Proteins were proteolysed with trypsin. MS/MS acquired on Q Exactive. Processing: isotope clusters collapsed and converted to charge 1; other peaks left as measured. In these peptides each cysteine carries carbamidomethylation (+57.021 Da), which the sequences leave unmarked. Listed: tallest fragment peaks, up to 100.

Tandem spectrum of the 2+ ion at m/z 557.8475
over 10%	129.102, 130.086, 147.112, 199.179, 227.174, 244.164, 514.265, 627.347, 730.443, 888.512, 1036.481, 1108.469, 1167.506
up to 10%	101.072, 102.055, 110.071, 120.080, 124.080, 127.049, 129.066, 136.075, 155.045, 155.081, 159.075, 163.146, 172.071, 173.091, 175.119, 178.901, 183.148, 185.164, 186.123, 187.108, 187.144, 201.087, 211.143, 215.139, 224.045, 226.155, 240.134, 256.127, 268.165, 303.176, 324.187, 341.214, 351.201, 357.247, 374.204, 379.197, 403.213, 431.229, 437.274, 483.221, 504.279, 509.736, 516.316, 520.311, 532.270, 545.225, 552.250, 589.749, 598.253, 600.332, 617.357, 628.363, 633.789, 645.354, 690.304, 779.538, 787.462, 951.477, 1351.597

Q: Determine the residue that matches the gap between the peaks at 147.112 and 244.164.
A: Here the gap is 97.052, a match for proline (P) with its residue mass of 97.053.

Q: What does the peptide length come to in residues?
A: 10 amino acid residues.

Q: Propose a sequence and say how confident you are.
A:
#1 IITGPLYLPK (confident)

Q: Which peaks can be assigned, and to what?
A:
199.179 a2
888.512 y8
227.174 b2
129.102 y1-H2O
244.164 y2
730.443 y6
130.086 y1-NH3
147.112 y1
357.247 y3
211.143 int PL
374.204 int PLY
183.148 int PL-CO
520.311 y4
215.139 int IT
136.075 Y immonium
187.144 int IT-CO
787.462 y7
155.081 int GP
159.075 int TG
268.165 int GPL
431.229 int GPLY
226.155 y2-H2O
256.127 int TGP

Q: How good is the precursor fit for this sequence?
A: Taking 557.8472 as the calculated m/z, the error equals +0.6 ppm.

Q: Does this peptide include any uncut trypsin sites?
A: No, none.